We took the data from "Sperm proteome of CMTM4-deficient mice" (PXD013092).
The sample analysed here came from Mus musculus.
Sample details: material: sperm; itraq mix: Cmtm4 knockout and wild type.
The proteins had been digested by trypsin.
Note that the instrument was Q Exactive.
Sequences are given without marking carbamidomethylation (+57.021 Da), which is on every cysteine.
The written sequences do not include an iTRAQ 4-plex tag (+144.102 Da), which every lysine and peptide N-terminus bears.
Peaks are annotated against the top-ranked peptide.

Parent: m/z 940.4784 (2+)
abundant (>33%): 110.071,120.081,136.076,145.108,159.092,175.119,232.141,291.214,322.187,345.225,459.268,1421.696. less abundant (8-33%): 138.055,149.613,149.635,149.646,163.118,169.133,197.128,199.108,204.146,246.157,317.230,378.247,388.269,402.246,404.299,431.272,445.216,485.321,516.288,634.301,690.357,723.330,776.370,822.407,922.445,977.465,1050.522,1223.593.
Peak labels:
175.119 → y1
322.187 → y2
690.357 → y6
922.445 → y8
1223.593 → y11
1421.696 → y13
232.141 → b1
345.225 → b2
459.268 → b3
204.146 → a1
317.230 → a2
431.272 → a3
169.133 → internal-PV-28
197.128 → internal-PV
199.108 → internal-PT
120.081 → imm. F
145.108 → tag ion
First choice: SLNPTGLMTMPVGDFR [secure]
Modifications: only the fixed ones | Formula: C79[13C]3H134N21[15N]O24S2 | Calculated monoisotopic mass: 1878.9454 Da | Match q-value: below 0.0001 | Species: Mus musculus